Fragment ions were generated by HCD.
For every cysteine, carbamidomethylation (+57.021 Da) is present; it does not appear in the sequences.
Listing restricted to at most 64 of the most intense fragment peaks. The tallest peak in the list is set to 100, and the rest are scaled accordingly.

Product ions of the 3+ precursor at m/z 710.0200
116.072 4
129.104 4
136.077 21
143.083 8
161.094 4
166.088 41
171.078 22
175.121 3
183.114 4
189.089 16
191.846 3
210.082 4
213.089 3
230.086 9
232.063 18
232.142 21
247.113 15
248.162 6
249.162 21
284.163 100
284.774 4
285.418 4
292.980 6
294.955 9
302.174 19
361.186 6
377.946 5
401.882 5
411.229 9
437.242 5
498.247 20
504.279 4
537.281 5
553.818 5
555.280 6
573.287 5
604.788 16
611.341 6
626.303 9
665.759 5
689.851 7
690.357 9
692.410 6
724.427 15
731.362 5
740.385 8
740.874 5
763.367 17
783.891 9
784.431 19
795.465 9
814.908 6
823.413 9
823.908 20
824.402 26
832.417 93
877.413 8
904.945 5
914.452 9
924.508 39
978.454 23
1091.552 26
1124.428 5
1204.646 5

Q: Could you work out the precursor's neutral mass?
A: Applying (m/z − 1.00728) × 3 yields 2127.038 Da.

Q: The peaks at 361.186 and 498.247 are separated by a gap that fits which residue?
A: Gap of 137.061 observed, consistent with residue mass 137.059 for histidine (H).

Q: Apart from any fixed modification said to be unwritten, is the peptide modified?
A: None to report.

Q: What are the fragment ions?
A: 175.121 y1; 232.142 y2; 361.186 y3; 498.247 y4; 626.303 y5; 763.367 y6; 877.413 y7; 978.454 y8; 1091.552 y9; 689.851 y12++; 783.891 y14++; 832.417 y15++; 189.089 b2; 302.174 b3; 823.413 y15-H2O++; 823.908 y15-NH3++; 904.945 y16-H2O++; 171.078 b2-H2O; 284.163 b3-H2O; 161.094 a2; 136.077 Imm-Y; 690.357 y12++ M+1; 824.402 y15-NH3++ M+1

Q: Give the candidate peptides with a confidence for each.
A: STLYPSTSSLLTNHQHEGR
ID confidence: good, 90%

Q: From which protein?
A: Signal transducing adapter molecule 1 (STAM, Q92783), residues 195 to 213.

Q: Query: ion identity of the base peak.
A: You are looking at b3-H2O at m/z 284.163, which corresponds to the first 3 residues (STL), charge 1+ after loss of water.